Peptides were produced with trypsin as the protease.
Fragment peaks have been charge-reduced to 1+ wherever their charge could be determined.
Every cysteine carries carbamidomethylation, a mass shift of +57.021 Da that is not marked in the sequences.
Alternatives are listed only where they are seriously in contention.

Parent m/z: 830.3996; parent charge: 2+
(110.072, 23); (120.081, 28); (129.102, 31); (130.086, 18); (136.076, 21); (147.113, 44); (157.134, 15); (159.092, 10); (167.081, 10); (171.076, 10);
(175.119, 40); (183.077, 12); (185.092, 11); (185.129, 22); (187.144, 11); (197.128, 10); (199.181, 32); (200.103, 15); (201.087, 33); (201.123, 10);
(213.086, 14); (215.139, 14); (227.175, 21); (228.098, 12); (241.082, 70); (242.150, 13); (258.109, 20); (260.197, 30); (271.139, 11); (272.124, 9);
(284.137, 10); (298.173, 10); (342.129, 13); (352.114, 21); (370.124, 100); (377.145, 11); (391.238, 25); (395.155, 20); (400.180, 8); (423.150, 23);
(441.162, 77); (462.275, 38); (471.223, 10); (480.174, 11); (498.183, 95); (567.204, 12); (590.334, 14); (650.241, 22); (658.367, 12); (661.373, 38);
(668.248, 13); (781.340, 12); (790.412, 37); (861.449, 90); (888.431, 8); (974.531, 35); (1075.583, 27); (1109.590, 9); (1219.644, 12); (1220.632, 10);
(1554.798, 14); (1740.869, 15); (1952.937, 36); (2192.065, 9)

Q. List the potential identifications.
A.
1. [Gln->pyro-Glu]-QEEAGSTLAEAQAMLK (0.99)

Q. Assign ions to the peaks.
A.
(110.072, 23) unknown; (120.081, 28) unknown; (129.102, 31) y1-H2O; (130.086, 18) y1-NH3; (136.076, 21) unknown; (147.113, 44) y1; (157.134, 15) LA-CO internal; (159.092, 10) unknown; (167.081, 10) unknown; (171.076, 10) unknown;
(175.119, 40) unknown; (183.077, 12) EA-H2O internal; (185.092, 11) unknown; (185.129, 22) LA internal; (187.144, 11) TL-CO internal; (197.128, 10) TL-H2O internal; (199.181, 32) unknown; (200.103, 15) AQ internal; (201.087, 33) EA internal; (201.123, 10) unknown;
(213.086, 14) a2; (215.139, 14) TL internal; (227.175, 21) unknown; (228.098, 12) unknown; (241.082, 70) b2; (242.150, 13) unknown; (258.109, 20) EAG internal; (260.197, 30) y2; (271.139, 11) AQA internal; (272.124, 9) AEA internal;
(284.137, 10) unknown; (298.173, 10) unknown; (342.129, 13) a3; (352.114, 21) b3-H2O; (370.124, 100) b3; (377.145, 11) unknown; (391.238, 25) y3; (395.155, 20) unknown; (400.180, 8) AEAQ internal; (423.150, 23) b4-H2O;
(441.162, 77) b4; (462.275, 38) y4; (471.223, 10) unknown; (480.174, 11) b5-H2O; (498.183, 95) b5; (567.204, 12) b6-H2O; (590.334, 14) y5; (650.241, 22) unknown; (658.367, 12) unknown; (661.373, 38) y6;
(668.248, 13) b7-H2O; (781.340, 12) b8-H2O; (790.412, 37) y7; (861.449, 90) y8; (888.431, 8) unknown; (974.531, 35) y9; (1075.583, 27) y10; (1109.590, 9) unknown; (1219.644, 12) y12; (1220.632, 10) unknown;
(1554.798, 14) unknown; (1740.869, 15) unknown; (1952.937, 36) unknown; (2192.065, 9) unknown

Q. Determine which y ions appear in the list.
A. y1, y2, y3, y4, y5, y6, y7, y8, y9, y10 and y12.